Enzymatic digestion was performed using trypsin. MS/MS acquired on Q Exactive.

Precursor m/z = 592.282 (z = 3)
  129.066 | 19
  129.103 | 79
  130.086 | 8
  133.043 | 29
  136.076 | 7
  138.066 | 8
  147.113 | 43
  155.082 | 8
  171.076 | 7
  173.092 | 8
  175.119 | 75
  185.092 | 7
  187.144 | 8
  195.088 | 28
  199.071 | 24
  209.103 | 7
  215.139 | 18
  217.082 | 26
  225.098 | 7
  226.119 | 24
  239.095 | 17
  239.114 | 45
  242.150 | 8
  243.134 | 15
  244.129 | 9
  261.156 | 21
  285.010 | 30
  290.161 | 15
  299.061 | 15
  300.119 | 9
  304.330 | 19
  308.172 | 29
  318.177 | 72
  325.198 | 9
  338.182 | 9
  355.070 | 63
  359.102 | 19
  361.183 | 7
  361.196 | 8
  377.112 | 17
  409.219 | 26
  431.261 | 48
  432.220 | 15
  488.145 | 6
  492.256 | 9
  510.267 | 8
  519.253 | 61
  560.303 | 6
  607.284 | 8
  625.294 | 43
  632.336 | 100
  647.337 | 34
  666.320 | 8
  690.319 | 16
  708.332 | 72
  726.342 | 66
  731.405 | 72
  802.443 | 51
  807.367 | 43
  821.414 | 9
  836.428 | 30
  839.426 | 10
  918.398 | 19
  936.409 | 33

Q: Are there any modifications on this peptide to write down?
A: Yes: carbamidomethylation on C10.

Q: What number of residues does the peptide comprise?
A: 16 amino acid residues.

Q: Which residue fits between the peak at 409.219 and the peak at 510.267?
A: Subtraction gives 101.048, which matches the residue mass of threonine (T) (101.048).

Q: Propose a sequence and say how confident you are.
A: HTVATDTLEC[Carbamidomethyl]SEIGNK
Estimated confidence: 0.99

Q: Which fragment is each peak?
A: 129.103 y1-H2O, 130.086 y1-NH3, 133.043 immonium C(cam), 147.113 y1, 239.114 b2, 244.129 y2-NH3, 261.156 y2, 318.177 y3, 338.182 b3, 359.102 internal-EC[Carbamidomethyl]S-H2O, 377.112 internal-EC[Carbamidomethyl]S, 409.219 b4, 431.261 y4, 492.256 b5-H2O, 510.267 b5, 560.303 y5, 607.284 b6-H2O, 625.294 b6, 647.337 y6, 708.332 b7-H2O, 726.342 b7, 807.367 y7, 821.414 b8-H2O, 839.426 b8, 918.398 y8-H2O, 936.409 y8

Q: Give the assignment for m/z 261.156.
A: m/z 261.156 is due to y2, that is, the last 2 residues (NK), charge 1+.

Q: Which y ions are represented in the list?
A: y1, y2, y3, y4, y5, y6, y7 and y8.